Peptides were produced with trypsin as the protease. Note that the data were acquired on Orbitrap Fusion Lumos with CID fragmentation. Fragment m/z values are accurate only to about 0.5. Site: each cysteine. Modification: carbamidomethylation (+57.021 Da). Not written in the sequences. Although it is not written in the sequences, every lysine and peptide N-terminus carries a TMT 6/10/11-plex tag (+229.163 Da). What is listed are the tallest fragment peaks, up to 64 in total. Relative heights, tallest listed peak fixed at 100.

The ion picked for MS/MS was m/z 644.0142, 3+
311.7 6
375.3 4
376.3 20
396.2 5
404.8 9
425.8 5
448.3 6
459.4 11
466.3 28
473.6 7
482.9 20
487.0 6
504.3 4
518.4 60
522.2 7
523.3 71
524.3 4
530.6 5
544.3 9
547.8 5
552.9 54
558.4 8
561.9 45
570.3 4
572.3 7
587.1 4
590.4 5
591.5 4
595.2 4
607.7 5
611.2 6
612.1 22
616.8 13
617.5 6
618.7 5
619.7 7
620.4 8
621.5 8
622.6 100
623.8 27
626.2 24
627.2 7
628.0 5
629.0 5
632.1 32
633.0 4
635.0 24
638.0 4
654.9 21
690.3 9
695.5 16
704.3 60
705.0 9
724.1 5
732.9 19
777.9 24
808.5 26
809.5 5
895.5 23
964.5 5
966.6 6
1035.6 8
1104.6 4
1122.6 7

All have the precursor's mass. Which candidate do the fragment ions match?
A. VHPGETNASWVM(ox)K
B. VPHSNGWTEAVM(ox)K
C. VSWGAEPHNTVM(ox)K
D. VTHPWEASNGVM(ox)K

A, peptide VHPGETNASWVM(ox)K. b and y ions matched in the spectrum: 24 for A, 10 for B, 7 for C and 9 for D.

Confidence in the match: 99%
Annotation: y3++ = 311.7; b5++ = 375.3; y1 = 376.3; y4++ = 404.8; b6++ = 425.8; b2 = 466.3; b7++ = 482.9; b8++ = 518.4; y2 = 523.3; y2 iso1 = 524.3; b9-H2O++ = 552.9; b9++ = 561.9; b4 = 620.4; y3 = 622.6; b10++ = 654.9; b11-H2O++ = 695.5; b11++ = 704.3; y11++ = 732.9; b12++ = 777.9; y4 = 808.5; y4 iso1 = 809.5; y5 = 895.5; b7 = 964.5; y6 = 966.6; b8 = 1035.6; b9-H2O = 1104.6; b9 = 1122.6